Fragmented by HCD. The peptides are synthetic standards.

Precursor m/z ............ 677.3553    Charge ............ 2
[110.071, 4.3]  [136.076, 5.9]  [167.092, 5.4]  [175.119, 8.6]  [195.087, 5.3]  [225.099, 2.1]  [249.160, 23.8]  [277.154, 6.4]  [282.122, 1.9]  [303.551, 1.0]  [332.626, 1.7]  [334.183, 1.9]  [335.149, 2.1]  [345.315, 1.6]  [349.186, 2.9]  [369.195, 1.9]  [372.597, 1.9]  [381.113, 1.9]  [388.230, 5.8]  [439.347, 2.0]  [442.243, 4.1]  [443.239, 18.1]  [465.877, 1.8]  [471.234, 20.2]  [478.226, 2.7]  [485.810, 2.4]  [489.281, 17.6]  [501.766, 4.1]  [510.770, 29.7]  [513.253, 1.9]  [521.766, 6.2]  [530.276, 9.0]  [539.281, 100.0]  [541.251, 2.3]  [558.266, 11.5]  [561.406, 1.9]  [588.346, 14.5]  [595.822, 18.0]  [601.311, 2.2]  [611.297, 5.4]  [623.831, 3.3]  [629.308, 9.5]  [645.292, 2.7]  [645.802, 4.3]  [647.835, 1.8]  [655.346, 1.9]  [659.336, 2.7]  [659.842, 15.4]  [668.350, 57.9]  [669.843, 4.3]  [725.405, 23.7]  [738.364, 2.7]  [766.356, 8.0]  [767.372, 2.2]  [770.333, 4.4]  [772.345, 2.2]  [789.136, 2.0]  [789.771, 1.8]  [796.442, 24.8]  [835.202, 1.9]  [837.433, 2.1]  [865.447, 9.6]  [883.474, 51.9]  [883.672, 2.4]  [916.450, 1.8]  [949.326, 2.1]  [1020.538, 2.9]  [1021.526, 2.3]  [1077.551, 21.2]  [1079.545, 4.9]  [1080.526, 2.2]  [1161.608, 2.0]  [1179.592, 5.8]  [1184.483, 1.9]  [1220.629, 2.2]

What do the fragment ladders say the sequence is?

Precursor at m/z 677.3553 and 2+, hence neutral mass 1352.696 Da.

The y ladder begins at 19.018 (water plus a proton) and is read from the C-terminus:
y1 175.119: +156.101 = R
y3 388.230: +213.111 = a gap (could be G + R, or N + V, in either order)
y4 489.281: +101.051 = T
y5 588.346: +99.065 = V
y6 725.405: +137.059 = H
y7 796.442: +71.037 = A
y8 883.474: +87.032 = S
y9 1020.538: +137.064 = H
y10 1077.551: +57.013 = G
From the final y ion to the whole peptide (MH+): 276.15 = a gap (could be L/I + Y, in either order)

Start at 1.007 (a proton) and follow the b series from the N-terminus:
b2 277.154: +276.147 = a gap (could be L/I + Y, in either order)
b4 471.234: +194.080 = a gap (could be G + H, in either order)
b5 558.266: +87.032 = S
b6 629.308: +71.042 = A
b7 766.356: +137.048 = H
b 1080.526: +314.170 = a gap (could be K + W, in either order)
b 1179.592: +99.066 = V
From the final b ion to the whole peptide (MH+ minus water): 156.10 = R

Across the two ladders, b 1080.526 to the complement of y 388.230: 114.05 = N

From these steps alone: <gap 276.147>GHSAHVTNVR.

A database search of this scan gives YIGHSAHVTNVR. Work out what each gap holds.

276.147 Da is YI, whose residues add up to 276.147.
The whole peptide comes to 1352.695 Da, against 1352.696 measured.

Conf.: very strong
Fragment annotation: 110.071 is imm H, 136.076 is imm Y, 167.092 is GH-CO internal, 175.119 is y1, 195.087 is GH internal, 225.099 is HS internal, 249.160 is a2, 277.154 is b2, 388.230 is y3, 442.243 is y8^2, 443.239 is a4, 471.234 is b4, 489.281 is y4, 501.766 is y9-H2O^2, 510.770 is y9^2, 530.276 is y10-H2O^2, 539.281 is y10^2, 558.266 is b5, 588.346 is y5, 595.822 is y11^2, 601.311 is a6, 611.297 is b6-H2O, 629.308 is b6, 668.350 is parent-H2O^2, 725.405 is y6, 738.364 is a7, 766.356 is b7, 796.442 is y7, 883.474 is y8, 1020.538 is y9, 1077.551 is y10, 1080.526 is b10, 1179.592 is b11